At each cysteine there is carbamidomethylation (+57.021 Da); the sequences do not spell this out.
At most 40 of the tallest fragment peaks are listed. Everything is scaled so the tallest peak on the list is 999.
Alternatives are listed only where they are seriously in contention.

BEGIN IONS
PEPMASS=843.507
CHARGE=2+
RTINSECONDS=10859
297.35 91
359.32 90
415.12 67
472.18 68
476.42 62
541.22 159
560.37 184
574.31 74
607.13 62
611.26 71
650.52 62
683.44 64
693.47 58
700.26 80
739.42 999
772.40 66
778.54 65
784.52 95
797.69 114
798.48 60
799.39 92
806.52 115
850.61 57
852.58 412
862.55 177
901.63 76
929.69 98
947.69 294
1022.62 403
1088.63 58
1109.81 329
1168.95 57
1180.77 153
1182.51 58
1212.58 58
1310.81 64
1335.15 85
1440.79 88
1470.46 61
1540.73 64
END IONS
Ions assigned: y4 (472.18); y7 (739.42); y8 (852.58); y10 (1022.62); y11 (1109.81); y12 (1180.77); b15 (1440.79); b6-NH3 (560.37); b10-H2O (929.69); a9 (806.52); y3 or b4 (359.32); b10 or y9-H2O (947.69)
Matches:
- STIGFASGILPGLLLAR (0.99)
Modified residues: none; Molecular formula: C78H132N20O21; Intensity explained: 60%; Bonds covered: 7 of 16; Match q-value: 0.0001; Neutral mass: 1684.999 Da; Residues whose order the peaks leave open: S1-F5, G8-I9, P11-L13, A16-R17

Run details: The analysed material came from Leishmania donovani. Recorded for this sample: strain: HU3; material: promastigote cells; time: mid-logarithmic growth phase; medium: RPMI with 10% fetal bovine serum and hemin. The digesting enzyme was trypsin. Acquisition instrument: LTQ Orbitrap Velos. Fragment tolerance: 0.5 m/z.